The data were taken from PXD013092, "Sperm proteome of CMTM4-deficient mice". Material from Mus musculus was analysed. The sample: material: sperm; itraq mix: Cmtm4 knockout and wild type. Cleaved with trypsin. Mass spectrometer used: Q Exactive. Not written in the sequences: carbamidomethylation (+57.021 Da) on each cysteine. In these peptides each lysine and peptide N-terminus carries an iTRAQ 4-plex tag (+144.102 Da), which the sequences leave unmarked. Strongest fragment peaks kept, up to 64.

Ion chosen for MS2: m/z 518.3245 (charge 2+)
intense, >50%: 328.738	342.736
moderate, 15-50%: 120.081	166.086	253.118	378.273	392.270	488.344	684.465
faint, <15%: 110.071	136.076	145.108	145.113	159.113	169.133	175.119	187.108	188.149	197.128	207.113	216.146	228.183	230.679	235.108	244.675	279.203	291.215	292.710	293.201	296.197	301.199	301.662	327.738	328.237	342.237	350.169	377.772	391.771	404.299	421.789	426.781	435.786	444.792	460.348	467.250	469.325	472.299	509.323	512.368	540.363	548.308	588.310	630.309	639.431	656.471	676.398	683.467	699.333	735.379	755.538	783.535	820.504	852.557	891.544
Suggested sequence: AKPVVSF (0.90)
Elemental formula: C44[13C]6H82N10[15N]2O11
Theoretical neutral mass: 1034.6368 Da
Error: -2.3 ppm
Backbone bonds with an ion: 5 of 6
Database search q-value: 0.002
Protein: Succinate--CoA ligase [ADP/GDP-forming] subunit alpha, mitochondrial (Suclg1, Q9WUM5)
Precursor neutral mass: 1034.634 Da
Peptide ends: one end was not made by the enzyme
Residues whose order the peaks leave open: P3-V4
Ions assigned: 120.08: imm. F; 145.11: whole tag; 159.11: internal-VS-CO; 166.09: y(1); 169.13: internal-PV-CO; 187.11: internal-VS; 188.15: a(1); 197.13: internal-PV; 216.15: b(1); 235.11: y(2)-H2O; 253.12: y(2); 296.20: internal-PVV; 342.74: b(4)²⁺; 392.27: b(5)²⁺; 426.78: b(6)-H2O²⁺; 435.79: b(6)²⁺; 460.35: a(2); 469.33: internal-KPV; 488.34: b(2); 509.32: prec-H2O²⁺; 548.31: y(5); 656.47: a(4); 684.47: b(4); 755.54: a(5); 783.54: b(5); 820.50: y(6); 852.56: b(6)-H2O